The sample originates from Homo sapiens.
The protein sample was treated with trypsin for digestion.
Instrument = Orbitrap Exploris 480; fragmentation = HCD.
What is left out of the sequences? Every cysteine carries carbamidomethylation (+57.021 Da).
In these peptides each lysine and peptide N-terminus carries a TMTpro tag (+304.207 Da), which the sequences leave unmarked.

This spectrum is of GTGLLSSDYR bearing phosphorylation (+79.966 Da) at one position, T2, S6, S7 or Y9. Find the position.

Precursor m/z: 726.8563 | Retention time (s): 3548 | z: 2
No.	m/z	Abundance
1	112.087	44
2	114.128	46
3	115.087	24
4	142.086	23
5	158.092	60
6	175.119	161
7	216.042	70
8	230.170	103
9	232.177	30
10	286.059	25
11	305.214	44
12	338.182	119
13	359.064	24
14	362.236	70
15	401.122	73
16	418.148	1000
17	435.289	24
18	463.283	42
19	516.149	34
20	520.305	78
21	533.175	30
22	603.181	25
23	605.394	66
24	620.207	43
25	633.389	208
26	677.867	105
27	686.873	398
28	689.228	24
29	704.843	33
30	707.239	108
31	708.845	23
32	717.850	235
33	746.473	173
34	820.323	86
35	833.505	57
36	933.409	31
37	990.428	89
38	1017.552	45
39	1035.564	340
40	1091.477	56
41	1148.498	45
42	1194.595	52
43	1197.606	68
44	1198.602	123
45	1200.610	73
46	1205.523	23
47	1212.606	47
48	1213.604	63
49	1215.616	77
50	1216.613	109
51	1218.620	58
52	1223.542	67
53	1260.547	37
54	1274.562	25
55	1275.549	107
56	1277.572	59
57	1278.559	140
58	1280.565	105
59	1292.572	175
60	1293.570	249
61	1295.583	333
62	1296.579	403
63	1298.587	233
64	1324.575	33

The residue carrying it is Y9: GTGLLSSDY[Phospho]R. Evidence: y2 at 418.148, y3 at 533.175 and b8 at 1035.564. Fits Y9. Does not fit S7. The modification must be on Y9, not on S6, to fit y2 at 418.148, b6 at 833.505 and b8 at 1035.564. Y9 fits y2 at 418.148, b4 at 633.389 and b8 at 1035.564; the alternative, T2, fails to.

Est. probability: 0.99
Peak assignments: {"175.119": "y1 +R", "418.148": "y2 +Y[Phospho]", "533.175": "y3 +D", "620.207": "y4 +S", "707.239": "y5 +S", "820.323": "y6 +L", "933.409": "y7 +L", "990.428": "y8 +G", "1091.477": "y9 +T", "362.236": "b1 +G", "463.283": "b2 +T", "520.305": "b3 +G", "633.389": "b4 +L", "746.473": "b5 +L", "833.505": "b6 +S", "1035.564": "b8 +SD", "158.092": "y1-NH3", "401.122": "y2-NH3", "516.149": "y3-NH3", "603.181": "y4-NH3", "689.228": "y5-H2O", "1017.552": "b8-H2O", "435.289": "a2", "605.394": "a4", "677.867": "prec-H3PO4++", "717.850": "prec-H2O++", "359.064": "internal-DY[Phospho]", "112.087": "imm(R-NH3)", "216.042": "imm(Y(ph))", "305.214": "intact tag"}